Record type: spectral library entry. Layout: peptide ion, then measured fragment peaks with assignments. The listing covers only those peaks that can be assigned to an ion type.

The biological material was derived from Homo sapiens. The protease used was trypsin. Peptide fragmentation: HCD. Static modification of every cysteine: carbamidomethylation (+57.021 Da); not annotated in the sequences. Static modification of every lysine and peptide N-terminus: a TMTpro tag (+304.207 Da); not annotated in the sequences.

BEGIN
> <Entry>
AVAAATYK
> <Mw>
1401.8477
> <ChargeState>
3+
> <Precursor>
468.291
#m/z,интенсивность %,отнесение
115.087,3,int. AA-CO
136.075,62,imm. Y
143.081,3,int. AA
145.097,4,int. AT-CO
155.081,7,int. AT-H2O
173.092,5,int. AT
305.215,37,whole tag
307.695,6,y2++
348.256,5,a1
376.252,31,b1
384.732,3,y4-H2O++
447.325,5,a2
451.320,100,y1
475.320,48,b2
518.362,4,a3
546.357,92,b3
589.399,5,a4
614.383,42,y2
617.394,67,b4
660.438,3,a5
688.431,24,b5
697.417,2,y3-H2O
715.430,12,y3
768.457,5,y4-H2O
771.468,8,b6-H2O
786.465,2,y4
789.480,4,b6
END
Posterior probability: 0.99

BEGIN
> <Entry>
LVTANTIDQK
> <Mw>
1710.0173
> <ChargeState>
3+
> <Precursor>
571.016
#m/z,интенсивность %,отнесение
173.092,5,int. TA
186.087,10,int. AN
198.087,20,int. NT-H2O
216.098,13,int. NT
269.125,8,int. TAN-H2O
281.680,7,y2-NH3++
287.135,8,int. TAN
305.216,21,whole tag
390.305,9,a1
418.301,55,b1
451.322,85,y1
489.375,4,a2
517.369,66,b2
561.370,5,y2-H2O
562.354,28,y2-NH3
579.381,39,y2
600.406,32,b3-H2O
618.416,72,b3
661.458,7,a4
671.443,17,b4-H2O
676.397,7,y3-H2O
677.387,7,y3-NH3
689.454,71,b4
694.407,100,y3
775.505,6,a5
803.496,52,b5
807.491,10,y4
876.549,6,a6
886.533,30,b6-H2O
904.543,22,b6
END
Posterior probability: 0.99